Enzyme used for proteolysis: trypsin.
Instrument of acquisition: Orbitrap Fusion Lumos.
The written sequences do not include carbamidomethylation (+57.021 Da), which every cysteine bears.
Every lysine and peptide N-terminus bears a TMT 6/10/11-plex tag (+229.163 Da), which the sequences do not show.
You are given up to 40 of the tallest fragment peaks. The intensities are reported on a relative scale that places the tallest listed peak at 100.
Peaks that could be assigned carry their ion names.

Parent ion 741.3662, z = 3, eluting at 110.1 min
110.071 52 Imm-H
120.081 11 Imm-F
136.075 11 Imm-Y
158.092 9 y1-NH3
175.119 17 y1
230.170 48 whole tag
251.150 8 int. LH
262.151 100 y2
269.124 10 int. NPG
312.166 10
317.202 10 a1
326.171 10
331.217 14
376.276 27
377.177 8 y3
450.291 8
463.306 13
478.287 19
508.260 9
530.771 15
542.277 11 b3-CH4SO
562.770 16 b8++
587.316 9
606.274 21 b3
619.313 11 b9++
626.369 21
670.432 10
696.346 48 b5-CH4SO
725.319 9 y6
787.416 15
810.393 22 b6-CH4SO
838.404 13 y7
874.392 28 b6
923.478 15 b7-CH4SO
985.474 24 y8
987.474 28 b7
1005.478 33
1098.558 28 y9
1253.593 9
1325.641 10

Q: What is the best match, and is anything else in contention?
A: DM(+15.99)NPGNLHLFINAYN(+0.98)SR, almost certain, 98%

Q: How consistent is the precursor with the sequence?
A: The calculated m/z is 741.3669, so the error is -1.0 ppm.

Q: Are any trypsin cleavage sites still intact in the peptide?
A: Count: 0.